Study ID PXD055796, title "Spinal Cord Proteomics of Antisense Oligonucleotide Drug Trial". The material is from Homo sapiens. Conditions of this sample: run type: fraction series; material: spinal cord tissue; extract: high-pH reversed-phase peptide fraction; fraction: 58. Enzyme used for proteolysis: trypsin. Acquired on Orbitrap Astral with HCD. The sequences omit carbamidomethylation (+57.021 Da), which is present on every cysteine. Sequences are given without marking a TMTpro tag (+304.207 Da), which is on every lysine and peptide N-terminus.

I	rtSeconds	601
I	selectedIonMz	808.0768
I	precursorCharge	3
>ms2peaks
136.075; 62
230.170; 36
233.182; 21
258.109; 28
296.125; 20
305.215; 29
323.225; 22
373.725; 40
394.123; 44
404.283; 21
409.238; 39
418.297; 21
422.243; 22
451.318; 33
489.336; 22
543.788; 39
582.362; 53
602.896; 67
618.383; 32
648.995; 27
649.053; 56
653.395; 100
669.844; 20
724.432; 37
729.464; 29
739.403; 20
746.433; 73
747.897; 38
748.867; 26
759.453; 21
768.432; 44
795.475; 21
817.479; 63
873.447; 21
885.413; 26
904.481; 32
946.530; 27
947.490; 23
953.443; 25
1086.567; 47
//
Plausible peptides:
* LAEQAER(cit)YDDMAAAMK: probable
Elemental formula: C91[13C]14H170N22[15N]4O34S2
Theoretical neutral mass: 2421.2165 Da
Explained intensity: 55%
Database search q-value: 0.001
Measured neutral mass: 2421.209 Da
Order not fixed by the main ion series: R7-D10
Ion assignments:
653.395 y3
746.433 b4
817.479 b5
136.075 Imm-Y
582.362 y2
1086.567 b7-NH3
394.123 internal YDD
543.788 b7-NH3++
724.432 y4
451.318 y1
618.383 b3
305.215 tag ion
258.109 internal EQ
946.530 b6
748.867 b10++
885.413 b13++
489.336 b2
795.475 y5
418.297 b1